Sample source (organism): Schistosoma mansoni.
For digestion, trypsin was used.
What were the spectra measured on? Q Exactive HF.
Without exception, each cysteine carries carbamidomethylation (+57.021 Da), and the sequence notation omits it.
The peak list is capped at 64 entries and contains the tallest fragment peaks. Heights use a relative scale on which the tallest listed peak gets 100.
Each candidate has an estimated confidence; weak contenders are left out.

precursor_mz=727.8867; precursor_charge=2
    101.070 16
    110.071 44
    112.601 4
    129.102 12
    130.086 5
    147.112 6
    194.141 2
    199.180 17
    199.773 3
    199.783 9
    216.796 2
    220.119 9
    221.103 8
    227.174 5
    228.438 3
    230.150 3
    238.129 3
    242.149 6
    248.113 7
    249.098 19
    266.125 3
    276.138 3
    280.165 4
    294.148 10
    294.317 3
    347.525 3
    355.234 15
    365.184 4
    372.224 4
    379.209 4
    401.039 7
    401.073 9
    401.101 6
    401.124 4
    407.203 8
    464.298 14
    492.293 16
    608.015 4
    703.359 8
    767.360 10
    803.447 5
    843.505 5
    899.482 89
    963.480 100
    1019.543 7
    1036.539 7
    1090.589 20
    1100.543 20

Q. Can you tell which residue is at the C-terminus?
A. Lysine (K)

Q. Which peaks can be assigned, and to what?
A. y1 = 147.112, y2 = 294.148, y3 = 365.184, y7 = 767.360, y9 = 963.480, y10 = 1100.543, b2 = 227.174, b3 = 355.234, b4 = 492.293, b9 = 1019.543, b10 = 1090.589, y1-H2O = 129.102, y1-NH3 = 130.086, y2-CH4SO = 230.150, y2-H2O = 276.138, y4-CH4SO = 372.224, y7-CH4SO = 703.359, y9-CH4SO = 899.482, y10-CH4SO = 1036.539, a2 = 199.180, a4 = 464.298, int. QH-CO = 238.129, int. IQ = 242.149, int. QH = 266.125, int. IQH = 379.209, Q immonium = 101.070, H immonium = 110.071

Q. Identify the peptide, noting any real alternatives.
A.
  IIQHPVTTEAAM[+15.9949]K (0.99)

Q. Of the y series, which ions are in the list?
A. y1, y2, y3, y7, y9 and y10.